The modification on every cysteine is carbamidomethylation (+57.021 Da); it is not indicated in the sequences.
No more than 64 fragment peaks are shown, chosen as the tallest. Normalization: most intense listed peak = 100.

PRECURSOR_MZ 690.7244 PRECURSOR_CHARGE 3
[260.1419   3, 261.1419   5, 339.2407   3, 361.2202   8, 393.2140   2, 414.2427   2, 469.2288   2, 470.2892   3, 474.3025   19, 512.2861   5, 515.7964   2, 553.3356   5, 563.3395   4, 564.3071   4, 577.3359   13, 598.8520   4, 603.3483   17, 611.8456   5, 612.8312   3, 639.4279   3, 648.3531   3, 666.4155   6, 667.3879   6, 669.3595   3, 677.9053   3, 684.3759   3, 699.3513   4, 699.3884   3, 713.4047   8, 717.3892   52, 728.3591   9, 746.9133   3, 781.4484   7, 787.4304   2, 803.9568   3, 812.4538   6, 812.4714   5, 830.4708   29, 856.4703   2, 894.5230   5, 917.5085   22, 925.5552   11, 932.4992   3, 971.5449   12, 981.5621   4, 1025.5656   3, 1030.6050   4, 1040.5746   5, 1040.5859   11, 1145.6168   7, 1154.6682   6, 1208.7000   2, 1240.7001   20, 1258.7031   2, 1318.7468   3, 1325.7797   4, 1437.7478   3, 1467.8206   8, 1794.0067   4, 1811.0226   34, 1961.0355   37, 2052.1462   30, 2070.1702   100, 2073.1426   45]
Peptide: KMPLKDVIDLSINEIVSR
P(correct): 0.99
Runners-up: none close
PTMs: none; Elemental formula: C91H160N24O28S; Calculated mass: 2069.1555 Da; Intensity explained: 66%; Cleavages seen: 12 of 17; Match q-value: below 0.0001; Residues whose order the peaks leave open: P3-D6, V16-R18
Fragment ions: 260.1419 -> b_2; 339.2407 -> int PLK; 361.2202 -> y_3; 474.3025 -> y_4; 512.2861 -> b_9-17^2; 515.7964 -> y_9^2; 553.3356 -> int PLKDV; 564.3071 -> y_10-18^2; 577.3359 -> b_10^2; 603.3483 -> y_5; 611.8456 -> b_11-18^2; 666.4155 -> int PLKDVI; 699.3884 -> y_6-18; 713.4047 -> b_6; 717.3892 -> y_6; 812.4538 -> y_7-18; 812.4714 -> b_7; 830.4708 -> y_7; 917.5085 -> y_8; 925.5552 -> b_8; 971.5449 -> y_17^2; 1030.6050 -> y_9; 1040.5859 -> b_9; 1145.6168 -> y_10; 1240.7001 -> b_11; 1258.7031 -> y_11; 1467.8206 -> b_13; 1794.0067 -> y_16-17; 1811.0226 -> y_16; 2070.1702 -> precursor

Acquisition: Species: Caulobacter vibrioides NA1000. Sample conditions: strain: NA1000; material: whole cells. The digestion used trypsin. Mass spectrometer: timsTOF Pro.